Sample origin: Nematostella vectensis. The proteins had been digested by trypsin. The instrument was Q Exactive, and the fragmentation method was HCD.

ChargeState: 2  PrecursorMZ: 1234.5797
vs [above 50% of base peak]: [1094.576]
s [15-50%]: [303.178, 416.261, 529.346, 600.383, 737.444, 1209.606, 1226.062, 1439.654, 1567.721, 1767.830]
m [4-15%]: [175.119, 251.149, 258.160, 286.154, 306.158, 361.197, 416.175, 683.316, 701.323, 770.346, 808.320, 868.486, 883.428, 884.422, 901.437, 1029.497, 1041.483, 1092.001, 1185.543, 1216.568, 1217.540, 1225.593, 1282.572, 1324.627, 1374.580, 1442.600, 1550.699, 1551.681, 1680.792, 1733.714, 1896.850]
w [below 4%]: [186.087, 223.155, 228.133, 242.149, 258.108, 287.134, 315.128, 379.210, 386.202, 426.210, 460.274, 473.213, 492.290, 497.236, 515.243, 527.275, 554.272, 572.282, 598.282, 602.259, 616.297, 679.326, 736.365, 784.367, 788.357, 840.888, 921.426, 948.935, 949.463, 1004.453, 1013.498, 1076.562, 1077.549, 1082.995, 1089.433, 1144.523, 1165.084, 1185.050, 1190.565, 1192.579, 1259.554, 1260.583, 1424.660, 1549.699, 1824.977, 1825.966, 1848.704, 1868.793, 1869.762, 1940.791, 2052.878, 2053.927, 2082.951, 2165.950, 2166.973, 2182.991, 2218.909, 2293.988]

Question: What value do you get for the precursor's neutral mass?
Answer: Taking the proton mass 1.00728 off the m/z and then multiplying by 2 gives 2467.145 Da.

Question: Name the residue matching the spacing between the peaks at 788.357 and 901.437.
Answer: It works out to 113.080, which fits leucine or isoleucine (L/I) (residue mass 113.084).

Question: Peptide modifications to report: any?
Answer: No modifications to list.

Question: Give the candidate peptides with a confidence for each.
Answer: VWTGQESLQDDDPEMHALIQR [99%]

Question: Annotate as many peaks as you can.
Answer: 175.119: y(1); 186.087: internal-GQ; 242.149: internal-LQ; 258.108: internal-QE; 258.160: a(2); 286.154: b(2); 287.134: internal-TGQ; 303.178: y(2); 315.128: internal-GQE; 416.175: internal-TGQE; 416.261: y(3); 426.210: b(4)-H2O; 473.213: internal-WTGQ; 529.346: y(4); 554.272: b(5)-H2O; 572.282: b(5); 600.383: y(5); 679.326: internal-PEMHAL; 683.316: b(6)-H2O; 701.323: b(6); 737.444: y(6); 770.346: b(7)-H2O; 784.367: y(13)++; 788.357: b(7); 868.486: y(7); 883.428: b(8)-H2O; 884.422: y(15)++; 901.437: b(8); 948.935: y(16)++; 1004.453: y(17)-NH3++; 1029.497: b(9); 1041.483: y(18)++; 1076.562: y(9)-H2O; 1077.549: y(9)-NH3; 1082.995: y(19)-H2O++; 1092.001: y(19)++; 1094.576: y(9); 1144.523: b(10); 1185.050: y(20)++; 1185.543: y(20)++ isotope; 1192.579: y(10)-NH3; 1209.606: y(10); 1225.593: precursor-H2O++; 1226.062: precursor-NH3++; 1259.554: b(11); 1324.627: y(11); 1374.580: b(12); 1439.654: y(12); 1549.699: y(13)-H2O; 1550.699: y(13)-NH3; 1567.721: y(13); 1680.792: y(14); 1767.830: y(15); 1868.793: b(16); 1896.850: y(16); 2052.878: b(18); 2165.950: b(19); 2182.991: y(19)

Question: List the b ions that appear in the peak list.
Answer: b2, b5, b6, b7, b8, b9, b10, b11, b12, b16, b18 and b19.